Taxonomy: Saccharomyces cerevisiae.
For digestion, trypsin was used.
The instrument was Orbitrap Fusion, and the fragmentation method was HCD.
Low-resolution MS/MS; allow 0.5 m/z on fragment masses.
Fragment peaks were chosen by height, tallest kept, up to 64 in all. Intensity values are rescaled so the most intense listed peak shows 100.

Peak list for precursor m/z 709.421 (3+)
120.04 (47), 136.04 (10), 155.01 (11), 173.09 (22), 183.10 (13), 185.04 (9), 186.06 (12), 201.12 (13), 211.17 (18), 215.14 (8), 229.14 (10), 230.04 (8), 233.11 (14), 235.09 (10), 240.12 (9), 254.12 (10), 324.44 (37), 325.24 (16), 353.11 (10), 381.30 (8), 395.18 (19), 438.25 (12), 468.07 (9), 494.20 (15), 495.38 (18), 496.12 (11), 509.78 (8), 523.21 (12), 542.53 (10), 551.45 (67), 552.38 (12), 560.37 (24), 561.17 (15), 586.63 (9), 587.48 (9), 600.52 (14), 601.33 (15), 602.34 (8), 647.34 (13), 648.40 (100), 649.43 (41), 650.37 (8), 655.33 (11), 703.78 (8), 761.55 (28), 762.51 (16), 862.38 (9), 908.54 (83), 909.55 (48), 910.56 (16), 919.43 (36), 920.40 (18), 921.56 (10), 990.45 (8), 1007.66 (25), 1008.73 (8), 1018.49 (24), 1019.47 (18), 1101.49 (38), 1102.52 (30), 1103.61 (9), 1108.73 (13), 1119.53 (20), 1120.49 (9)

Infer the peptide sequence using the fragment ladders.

For precursor m/z 709.421 and charge 3+: neutral mass 2125.241 Da.

With water plus a proton (19.018) as the starting point, the y ladder from the C-terminus reads:
y? 155.01: +135.99 = a stretch of undetermined residues
y? 254.12: +99.11 = V
y? 325.24: +71.12 = A
y? 438.25: +113.01 = L/I
y? 551.45: +113.20 = L/I
y? 648.40: +96.95 = P
y? 761.55: +113.15 = L/I
y? 908.54: +146.99 = F
y? 1007.66: +99.12 = V
y? 1108.73: +101.07 = T
The gap from the last y ion to the whole peptide (MH+) is 1017.52, which corresponds to a stretch of undetermined residues

b ladder from the N-terminus, baseline proton = 1.007:
b2 186.06: +185.05 = a gap consistent with A + N, or G + K/Q
b? 523.21: +337.15 = a stretch of undetermined residues
b? 862.38: +339.17 = a stretch of undetermined residues
b? 919.43: +57.05 = G
b? 1018.49: +99.06 = V
b? 1119.53: +101.04 = T

Combined: [185.05 Da][337.15 Da][339.17 Da]GVTVFLPLLAV[135.99 Da]. These steps give only the mass of each gap. L stands for leucine or isoleucine, which have the same mass.

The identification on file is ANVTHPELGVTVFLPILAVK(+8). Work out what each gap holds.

The gap of 185.05 is AN, calculated 185.080.
The gap of 337.15 is VTH, calculated 337.175.
The gap of 339.17 is PEL, calculated 339.179.
The gap of 135.99 is K(+8), calculated 136.109.
Whole peptide: calculated 2125.239 Da, measured 2125.241.

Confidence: near certain, 99%
Fragment matches: 155.01 = y(1); 254.12 = y(2); 325.24 = y(3); 438.25 = y(4); 551.45 = y(5); 648.40 = y(6); 761.55 = y(7); 381.30 = y(7)(2+); 908.54 = y(8); 1007.66 = y(9); 1108.73 = y(10); 186.06 = b(2); 523.21 = b(5); 862.38 = b(8); 919.43 = b(9); 1018.49 = b(10); 509.78 = b(10)(2+); 1119.53 = b(11); 560.37 = b(11)(2+); 1101.49 = b(11)-H2O; 703.78 = prec-H2O(3+); 120.04 = immonium F; 552.38 = y(5)+i; 649.43 = y(6)+i; 762.51 = y(7)+i; 909.55 = y(8)+i; 920.40 = b(9)+i; 1008.73 = y(9)+i; 1019.47 = b(10)+i; 1102.52 = b(11)-H2O+i; 1120.49 = b(11)+i